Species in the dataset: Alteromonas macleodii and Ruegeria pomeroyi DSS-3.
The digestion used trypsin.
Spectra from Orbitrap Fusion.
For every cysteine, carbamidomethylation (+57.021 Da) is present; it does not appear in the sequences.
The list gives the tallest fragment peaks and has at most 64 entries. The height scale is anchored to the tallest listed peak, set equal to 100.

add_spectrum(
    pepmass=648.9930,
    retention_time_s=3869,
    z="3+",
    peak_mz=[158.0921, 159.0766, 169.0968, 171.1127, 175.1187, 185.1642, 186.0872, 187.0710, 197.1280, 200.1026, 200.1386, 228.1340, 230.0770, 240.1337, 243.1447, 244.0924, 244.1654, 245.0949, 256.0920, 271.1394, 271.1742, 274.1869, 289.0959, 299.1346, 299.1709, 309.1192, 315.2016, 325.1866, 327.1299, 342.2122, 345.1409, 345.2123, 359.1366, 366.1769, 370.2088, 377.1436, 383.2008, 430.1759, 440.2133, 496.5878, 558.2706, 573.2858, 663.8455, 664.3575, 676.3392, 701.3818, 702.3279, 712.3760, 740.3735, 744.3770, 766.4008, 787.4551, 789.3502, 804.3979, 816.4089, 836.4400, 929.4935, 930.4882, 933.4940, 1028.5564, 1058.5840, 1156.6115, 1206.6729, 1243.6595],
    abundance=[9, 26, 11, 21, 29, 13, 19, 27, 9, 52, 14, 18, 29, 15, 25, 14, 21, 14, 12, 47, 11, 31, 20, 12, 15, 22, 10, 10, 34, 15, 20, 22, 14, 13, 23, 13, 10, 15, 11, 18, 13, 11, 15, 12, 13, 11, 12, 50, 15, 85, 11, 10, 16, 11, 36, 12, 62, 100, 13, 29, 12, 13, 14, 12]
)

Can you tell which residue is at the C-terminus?
Residue: arginine (R).

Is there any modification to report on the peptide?
Yes, this peptide carries oxidation on M7.

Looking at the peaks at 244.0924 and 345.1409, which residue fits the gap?
Gap: 101.0485 | Match: threonine (T) | Residue mass: 101.0477

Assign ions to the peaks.
m/z 158.0921: y1-NH3+
m/z 159.0766: a2+
m/z 175.1187: y1+
m/z 187.0710: b2+
m/z 244.0924: b3+
m/z 274.1869: y2+
m/z 327.1299: b4-H2O+
m/z 345.1409: b4+
m/z 359.1366: internal-PM(+15.99)N
m/z 430.1759: internal-PM(+15.99)NA
m/z 440.2133: b5-H2O+
m/z 558.2706: internal-PM(+15.99)NAK
m/z 712.3760: y13-CH4SO++
m/z 744.3770: y13++
m/z 816.4089: y7-NH3+
m/z 930.4882: y8+
m/z 1058.5840: y9+
m/z 1243.6595: y11+

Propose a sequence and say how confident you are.
ADGTIPM(+15.99)NAKPTEEISVR
Probability correct: 99%
Further peaks fit a co-eluting peptide: AAGAVIDDAAVTPK/2 at m/z 649.85, with b3+ 200.1026, y2+ 244.1654, b4+ 271.1394, y3+ 345.2123, b5+ 370.2088, y7+ 701.3818, y9+ 929.4935, y10+ 1028.5564, y12+ 1156.6115